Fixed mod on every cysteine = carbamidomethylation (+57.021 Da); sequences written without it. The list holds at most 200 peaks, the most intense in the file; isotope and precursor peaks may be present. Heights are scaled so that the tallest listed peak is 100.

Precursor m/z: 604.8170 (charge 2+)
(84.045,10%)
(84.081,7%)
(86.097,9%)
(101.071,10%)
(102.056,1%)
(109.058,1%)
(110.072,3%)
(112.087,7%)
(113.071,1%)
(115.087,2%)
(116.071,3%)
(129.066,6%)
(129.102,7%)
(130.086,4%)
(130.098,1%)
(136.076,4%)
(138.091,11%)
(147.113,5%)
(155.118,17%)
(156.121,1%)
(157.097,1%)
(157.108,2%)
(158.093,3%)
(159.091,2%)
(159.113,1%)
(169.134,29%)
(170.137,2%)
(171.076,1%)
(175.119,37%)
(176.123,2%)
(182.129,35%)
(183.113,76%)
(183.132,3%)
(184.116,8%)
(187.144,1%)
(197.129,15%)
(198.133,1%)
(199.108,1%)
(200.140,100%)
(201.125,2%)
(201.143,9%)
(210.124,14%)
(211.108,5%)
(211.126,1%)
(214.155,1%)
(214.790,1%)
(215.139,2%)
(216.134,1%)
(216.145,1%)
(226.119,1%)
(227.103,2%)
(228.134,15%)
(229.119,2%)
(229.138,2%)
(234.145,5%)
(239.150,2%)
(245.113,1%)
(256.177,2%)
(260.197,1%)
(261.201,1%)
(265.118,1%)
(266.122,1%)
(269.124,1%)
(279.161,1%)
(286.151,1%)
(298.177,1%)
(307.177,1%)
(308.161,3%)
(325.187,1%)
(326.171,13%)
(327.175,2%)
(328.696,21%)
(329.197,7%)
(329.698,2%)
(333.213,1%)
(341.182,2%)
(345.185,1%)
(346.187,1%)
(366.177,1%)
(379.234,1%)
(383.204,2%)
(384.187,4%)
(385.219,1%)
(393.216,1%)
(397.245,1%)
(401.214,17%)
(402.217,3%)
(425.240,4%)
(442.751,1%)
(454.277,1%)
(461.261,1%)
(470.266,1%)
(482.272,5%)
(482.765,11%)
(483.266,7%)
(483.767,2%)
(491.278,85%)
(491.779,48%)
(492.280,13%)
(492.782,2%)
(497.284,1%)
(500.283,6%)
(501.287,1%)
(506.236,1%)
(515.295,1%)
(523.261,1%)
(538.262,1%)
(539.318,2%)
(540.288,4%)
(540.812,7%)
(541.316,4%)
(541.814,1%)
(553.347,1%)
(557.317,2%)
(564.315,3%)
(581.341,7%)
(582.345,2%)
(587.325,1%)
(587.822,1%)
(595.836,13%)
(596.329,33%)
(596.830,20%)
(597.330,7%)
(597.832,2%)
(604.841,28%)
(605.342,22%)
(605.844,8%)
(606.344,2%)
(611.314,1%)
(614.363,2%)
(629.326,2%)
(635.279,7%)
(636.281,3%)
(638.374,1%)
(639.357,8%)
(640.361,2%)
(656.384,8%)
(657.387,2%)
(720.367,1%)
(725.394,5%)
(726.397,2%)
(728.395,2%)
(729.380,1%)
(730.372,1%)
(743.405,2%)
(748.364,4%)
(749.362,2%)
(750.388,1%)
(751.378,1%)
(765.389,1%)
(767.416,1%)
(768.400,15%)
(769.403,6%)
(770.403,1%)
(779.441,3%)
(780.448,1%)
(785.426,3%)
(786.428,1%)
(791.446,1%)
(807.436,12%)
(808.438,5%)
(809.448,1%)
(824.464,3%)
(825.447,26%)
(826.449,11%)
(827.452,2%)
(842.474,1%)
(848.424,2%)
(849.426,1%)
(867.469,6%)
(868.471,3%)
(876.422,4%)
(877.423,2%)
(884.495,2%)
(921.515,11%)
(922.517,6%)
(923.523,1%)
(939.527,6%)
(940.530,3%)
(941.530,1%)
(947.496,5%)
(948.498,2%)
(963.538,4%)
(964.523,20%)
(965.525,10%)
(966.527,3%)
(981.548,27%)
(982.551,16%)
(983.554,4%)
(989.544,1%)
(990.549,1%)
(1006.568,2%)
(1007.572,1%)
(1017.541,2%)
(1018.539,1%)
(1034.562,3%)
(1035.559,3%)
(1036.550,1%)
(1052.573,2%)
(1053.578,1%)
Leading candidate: none found

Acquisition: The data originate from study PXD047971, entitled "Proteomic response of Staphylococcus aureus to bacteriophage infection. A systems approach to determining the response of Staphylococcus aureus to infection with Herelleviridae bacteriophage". This one is from Staphylococcus aureus. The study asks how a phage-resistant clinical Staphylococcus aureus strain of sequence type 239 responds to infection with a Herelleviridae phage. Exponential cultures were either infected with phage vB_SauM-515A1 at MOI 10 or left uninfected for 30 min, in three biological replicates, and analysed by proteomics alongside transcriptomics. Sample details: strain: SA191REV (sequence type 239); material: cells; medium: LB. Proteolysis was carried out with trypsin. MS used: Q Exactive HF.